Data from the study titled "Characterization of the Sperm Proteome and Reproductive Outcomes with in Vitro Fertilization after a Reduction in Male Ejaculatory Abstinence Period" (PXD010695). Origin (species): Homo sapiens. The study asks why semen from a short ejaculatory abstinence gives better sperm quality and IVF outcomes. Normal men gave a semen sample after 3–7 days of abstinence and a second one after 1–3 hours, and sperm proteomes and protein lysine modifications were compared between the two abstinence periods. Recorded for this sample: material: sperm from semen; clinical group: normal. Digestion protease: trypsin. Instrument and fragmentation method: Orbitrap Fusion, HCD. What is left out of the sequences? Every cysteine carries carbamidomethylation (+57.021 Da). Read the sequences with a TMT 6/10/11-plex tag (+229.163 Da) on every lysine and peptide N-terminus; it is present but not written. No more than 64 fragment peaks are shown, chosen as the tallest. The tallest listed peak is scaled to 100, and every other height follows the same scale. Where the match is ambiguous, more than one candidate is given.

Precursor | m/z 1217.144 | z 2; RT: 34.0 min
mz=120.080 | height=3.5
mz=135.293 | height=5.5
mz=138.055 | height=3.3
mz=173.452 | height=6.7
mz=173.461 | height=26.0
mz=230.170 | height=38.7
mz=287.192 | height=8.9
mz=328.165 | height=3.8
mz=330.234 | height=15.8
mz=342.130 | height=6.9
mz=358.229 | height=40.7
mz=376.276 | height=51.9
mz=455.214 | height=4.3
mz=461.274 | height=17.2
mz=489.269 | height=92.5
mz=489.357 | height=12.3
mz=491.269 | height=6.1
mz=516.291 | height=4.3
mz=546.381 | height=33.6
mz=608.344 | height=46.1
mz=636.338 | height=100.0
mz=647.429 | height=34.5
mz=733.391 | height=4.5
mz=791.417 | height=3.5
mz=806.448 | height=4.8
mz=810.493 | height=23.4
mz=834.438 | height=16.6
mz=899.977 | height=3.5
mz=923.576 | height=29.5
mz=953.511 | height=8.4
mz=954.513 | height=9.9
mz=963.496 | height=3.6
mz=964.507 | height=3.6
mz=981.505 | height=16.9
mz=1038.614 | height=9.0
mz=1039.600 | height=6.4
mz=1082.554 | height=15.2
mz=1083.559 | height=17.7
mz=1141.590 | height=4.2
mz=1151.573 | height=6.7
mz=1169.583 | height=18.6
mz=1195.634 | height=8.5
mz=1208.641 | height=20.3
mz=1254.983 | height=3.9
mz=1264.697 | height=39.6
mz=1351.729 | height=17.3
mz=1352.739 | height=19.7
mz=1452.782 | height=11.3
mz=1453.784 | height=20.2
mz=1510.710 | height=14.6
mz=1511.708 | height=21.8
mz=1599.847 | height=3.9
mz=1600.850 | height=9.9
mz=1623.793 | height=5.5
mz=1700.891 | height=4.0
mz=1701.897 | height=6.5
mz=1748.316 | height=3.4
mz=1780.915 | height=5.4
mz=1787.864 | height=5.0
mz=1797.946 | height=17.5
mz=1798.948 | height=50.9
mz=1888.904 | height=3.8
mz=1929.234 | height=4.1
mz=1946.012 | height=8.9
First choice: GAMFPTFTSPEDLYTGIK (99%)
Molecular formula: C107[13C]8H175N21[15N]2O32S
Calculated mass: 2432.2703 Da
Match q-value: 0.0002
Protein's organism: Homo sapiens
Precursor neutral mass: 2432.273 Da
Residues the ladder does not order: P10-D12
Peaks accounted for:
120.080 → F immonium
230.170 → whole tag
287.192 → b1
330.234 → a2
342.130 → internal-PED
358.229 → b2
376.276 → y1
455.214 → internal-PEDL
461.274 → a3
489.269 → b3
489.357 → y2
546.381 → y3
608.344 → a4
636.338 → b4
647.429 → y4
733.391 → b5
791.417 → y12-H2O(2+)
806.448 → a6
810.493 → y5
834.438 → b6
923.576 → y6
953.511 → a7
954.513 → a7 iso1
963.496 → b7-H2O
964.507 → y15-NH3(2+)
981.505 → b7
1082.554 → b8
1083.559 → b8 iso1
1141.590 → a9
1151.573 → b9-H2O
1169.583 → b9
1264.697 → y9
1351.729 → y10
1352.739 → y10 iso1
1452.782 → y11
1510.710 → b12
1511.708 → b12 iso1
1599.847 → y12
1623.793 → b13
1700.891 → y13
1701.897 → y13 iso1
1780.915 → y14-NH3
1797.946 → y14